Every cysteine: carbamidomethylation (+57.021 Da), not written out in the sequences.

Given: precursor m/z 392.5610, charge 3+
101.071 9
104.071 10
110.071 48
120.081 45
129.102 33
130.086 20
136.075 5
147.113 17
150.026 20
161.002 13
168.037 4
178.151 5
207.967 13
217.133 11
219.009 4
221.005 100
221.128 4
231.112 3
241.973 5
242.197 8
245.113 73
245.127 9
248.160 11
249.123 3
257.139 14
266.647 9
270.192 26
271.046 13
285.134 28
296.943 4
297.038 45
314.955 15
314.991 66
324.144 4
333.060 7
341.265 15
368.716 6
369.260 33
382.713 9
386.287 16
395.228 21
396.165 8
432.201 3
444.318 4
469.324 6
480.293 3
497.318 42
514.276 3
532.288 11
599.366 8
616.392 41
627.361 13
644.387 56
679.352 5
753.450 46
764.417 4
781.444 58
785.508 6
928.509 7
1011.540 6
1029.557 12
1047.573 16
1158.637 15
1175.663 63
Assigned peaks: 147.113 y1 +K | 248.160 y2 +T | 395.228 y3 +F | 532.288 y4 +H | 266.647 y4^2 | 679.352 y5 +F | 270.192 b2 +RL | 369.260 b3 +V | 497.318 b4 +Q | 644.387 b5 +F | 781.444 b6 +H | 928.509 b7 +F | 1029.557 b8 +T | 129.102 y1-H2O | 130.086 y1-NH3 | 514.276 y4-H2O | 480.293 b4-NH3 | 627.361 b5-NH3 | 764.417 b6-NH3 | 382.713 b6-NH3^2 | 242.197 a2 | 341.265 a3 | 469.324 a4 | 616.392 a5 | 753.450 a6 | 1175.663 parent | 432.201 internal-FHF | 101.071 imm(Q) | 110.071 imm(H) | 120.081 imm(F)
Candidate peptides:
1) RLVQFHFTK (confidence 99%)
Formula: C56H86N16O12; Precursor mass error: +0.0 ppm; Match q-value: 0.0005; Species: Homo sapiens; Observed mass: 1174.661 Da; Residues whose order the peaks leave open: R1-L2

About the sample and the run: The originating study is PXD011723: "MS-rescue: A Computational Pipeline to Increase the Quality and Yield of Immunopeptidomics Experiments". The specimen is from Homo sapiens. Measurement was carried out with no protease digestion. Instrument of acquisition: Orbitrap Fusion Lumos.